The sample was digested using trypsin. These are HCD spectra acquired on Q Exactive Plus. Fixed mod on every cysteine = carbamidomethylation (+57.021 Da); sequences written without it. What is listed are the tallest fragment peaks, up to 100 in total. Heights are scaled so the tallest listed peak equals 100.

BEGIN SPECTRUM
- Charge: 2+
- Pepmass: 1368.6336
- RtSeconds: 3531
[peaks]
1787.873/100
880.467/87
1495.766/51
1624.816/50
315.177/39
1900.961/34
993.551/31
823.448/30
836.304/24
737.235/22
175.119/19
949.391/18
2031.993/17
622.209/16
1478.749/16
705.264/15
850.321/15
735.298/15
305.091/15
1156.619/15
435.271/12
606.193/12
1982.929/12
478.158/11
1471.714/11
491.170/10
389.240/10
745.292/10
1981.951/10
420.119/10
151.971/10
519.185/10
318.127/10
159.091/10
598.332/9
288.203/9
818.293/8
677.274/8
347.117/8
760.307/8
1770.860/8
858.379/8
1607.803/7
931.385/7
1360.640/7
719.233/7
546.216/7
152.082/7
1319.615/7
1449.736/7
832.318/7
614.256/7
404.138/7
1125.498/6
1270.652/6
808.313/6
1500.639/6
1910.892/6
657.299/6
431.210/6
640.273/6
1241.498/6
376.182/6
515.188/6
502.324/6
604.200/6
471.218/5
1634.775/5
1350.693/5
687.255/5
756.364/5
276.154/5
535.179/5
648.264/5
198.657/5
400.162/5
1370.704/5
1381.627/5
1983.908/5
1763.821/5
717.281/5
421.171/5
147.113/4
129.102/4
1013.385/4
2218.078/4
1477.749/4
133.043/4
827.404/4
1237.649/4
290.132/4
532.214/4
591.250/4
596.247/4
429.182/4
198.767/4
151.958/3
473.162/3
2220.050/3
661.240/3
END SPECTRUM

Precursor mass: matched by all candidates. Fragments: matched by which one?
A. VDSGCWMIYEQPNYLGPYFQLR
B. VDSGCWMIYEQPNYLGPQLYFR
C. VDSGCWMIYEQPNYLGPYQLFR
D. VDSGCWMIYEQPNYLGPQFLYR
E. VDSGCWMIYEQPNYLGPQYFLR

Answer E: VDSGCWMIYEQPNYLGPQYFLR.

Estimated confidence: very high
Annotation:
1787.873,y14
880.467,y7
1495.766,y12
1624.816,y13
1900.961,y15
993.551,y8
823.448,y6
836.304,b7
175.119,y1
949.391,b8
2031.993,y16
1478.749,y12-NH3
705.264,b6
305.091,internal-SGC
1156.619,y9
435.271,y3
478.158,internal-CWM
491.170,internal-SGCW
420.119,internal-DSGC
519.185,b5
318.127,internal-WM
159.091,imm(W)
598.332,y4
288.203,y2
818.293,b7-H2O
677.274,a6
347.117,internal-CW
1770.860,y14-NH3
1607.803,y13-NH3
931.385,b8-H2O
404.138,internal-GCW
1270.652,y10
808.313,a7
431.210,internal-WMI
1241.498,b10
1350.693,y11-NH3
687.255,b6-H2O
535.179,internal-GCWM
421.171,internal-YEQ
2218.078,y17
133.043,imm(C(cam))
290.132,internal-WM-CO